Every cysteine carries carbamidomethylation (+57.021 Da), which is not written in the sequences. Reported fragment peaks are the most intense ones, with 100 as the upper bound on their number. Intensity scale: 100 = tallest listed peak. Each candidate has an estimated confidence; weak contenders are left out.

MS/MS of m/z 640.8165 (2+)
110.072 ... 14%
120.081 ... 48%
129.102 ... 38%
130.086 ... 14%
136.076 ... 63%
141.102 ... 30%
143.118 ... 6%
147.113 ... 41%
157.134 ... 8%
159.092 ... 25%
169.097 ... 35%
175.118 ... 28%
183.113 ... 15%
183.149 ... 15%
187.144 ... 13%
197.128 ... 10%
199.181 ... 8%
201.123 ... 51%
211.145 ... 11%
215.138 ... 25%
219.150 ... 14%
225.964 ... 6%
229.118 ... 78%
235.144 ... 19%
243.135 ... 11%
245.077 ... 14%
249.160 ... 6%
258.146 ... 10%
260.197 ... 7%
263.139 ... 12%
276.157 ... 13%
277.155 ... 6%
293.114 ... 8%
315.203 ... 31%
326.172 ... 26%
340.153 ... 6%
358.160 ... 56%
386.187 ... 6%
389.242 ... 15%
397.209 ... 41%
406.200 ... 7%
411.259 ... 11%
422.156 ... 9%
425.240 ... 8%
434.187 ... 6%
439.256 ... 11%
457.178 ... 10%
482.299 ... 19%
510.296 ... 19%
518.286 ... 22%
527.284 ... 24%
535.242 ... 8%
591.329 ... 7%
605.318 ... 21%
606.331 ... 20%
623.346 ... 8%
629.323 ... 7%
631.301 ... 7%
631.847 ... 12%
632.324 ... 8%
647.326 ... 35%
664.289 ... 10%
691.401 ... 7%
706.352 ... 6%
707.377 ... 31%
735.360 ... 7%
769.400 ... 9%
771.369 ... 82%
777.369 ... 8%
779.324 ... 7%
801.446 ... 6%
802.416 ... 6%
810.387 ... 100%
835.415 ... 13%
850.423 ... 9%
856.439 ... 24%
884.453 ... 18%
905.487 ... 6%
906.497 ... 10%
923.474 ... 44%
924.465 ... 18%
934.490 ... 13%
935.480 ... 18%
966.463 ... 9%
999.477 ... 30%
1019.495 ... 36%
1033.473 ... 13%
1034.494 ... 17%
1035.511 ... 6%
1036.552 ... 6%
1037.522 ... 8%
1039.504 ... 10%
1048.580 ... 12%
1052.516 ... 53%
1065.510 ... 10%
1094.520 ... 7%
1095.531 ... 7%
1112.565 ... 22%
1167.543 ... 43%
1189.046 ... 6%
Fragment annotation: y1 +K 147.113 | y2 +E 276.157 | y3 +I 389.242 | y4 +E 518.286 | y5 +E 647.326 | y6 +Y 810.387 | y7 +L 923.474 | y8 +E 1052.516 | y9 +D 1167.543 | b2 +LD 229.118 | b3 +E 358.160 | y1-18 129.102 | y1-17 130.086 | y2-18 258.146 | y5-18 629.323 | y8-18 1034.494 | b3-18 340.153 | a2 201.123 | int ELY 406.200 | int YEE 422.156 | int ELYE 535.242 | immonium Y 136.076
Candidate: LDELYEEIEK
Conf.: firm, 99%
Modifications: none | Precursor mass error: +0.1 ppm | Matched intensity: 38% | Bonds covered: 9 of 9 | Observed mass: 1279.618 Da | Residues whose order the peaks leave open: none

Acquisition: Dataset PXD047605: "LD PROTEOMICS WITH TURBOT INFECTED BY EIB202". organism=Scophthalmus maximus. The sample: material: liver lipid droplets; time: 48 hours post-injection; treatment: PBS injection (control). For digestion, trypsin was used. How were the spectra acquired? On Q Exactive HF, using HCD.